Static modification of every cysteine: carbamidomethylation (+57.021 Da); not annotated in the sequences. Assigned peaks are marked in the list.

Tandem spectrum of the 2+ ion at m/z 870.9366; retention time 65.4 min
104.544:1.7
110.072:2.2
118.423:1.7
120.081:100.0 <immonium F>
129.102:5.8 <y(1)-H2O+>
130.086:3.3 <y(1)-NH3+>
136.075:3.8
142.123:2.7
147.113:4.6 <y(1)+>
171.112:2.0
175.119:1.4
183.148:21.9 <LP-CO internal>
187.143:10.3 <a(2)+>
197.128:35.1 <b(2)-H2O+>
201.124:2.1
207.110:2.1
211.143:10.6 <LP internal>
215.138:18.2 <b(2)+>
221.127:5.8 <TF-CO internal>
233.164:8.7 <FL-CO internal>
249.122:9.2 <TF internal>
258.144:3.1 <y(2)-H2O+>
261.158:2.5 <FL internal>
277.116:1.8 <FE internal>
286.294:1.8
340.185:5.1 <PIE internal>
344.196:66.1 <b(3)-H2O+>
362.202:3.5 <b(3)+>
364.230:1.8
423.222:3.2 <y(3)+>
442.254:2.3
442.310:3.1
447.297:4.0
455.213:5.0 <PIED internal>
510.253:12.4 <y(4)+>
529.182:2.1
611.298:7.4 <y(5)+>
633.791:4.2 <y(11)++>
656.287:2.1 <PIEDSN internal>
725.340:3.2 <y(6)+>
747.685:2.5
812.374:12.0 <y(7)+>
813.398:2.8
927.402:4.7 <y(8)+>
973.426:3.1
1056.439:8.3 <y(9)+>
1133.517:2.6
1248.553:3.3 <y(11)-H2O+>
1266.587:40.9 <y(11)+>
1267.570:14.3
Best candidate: ITFLPIEDSNTSFEK (secure, 99%)
Elemental formula: C79H121N17O27
Calculated mass: 1739.8618 Da
Share of listed intensity explained: 88%
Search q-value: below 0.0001
Neutral mass: 1739.859 Da

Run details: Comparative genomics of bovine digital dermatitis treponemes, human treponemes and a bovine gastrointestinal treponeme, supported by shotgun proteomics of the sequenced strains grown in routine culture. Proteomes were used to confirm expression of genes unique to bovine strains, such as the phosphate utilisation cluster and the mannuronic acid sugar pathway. Conditions of this sample: material: cell pellet. The digesting enzyme was trypsin. Instrument | Q Exactive.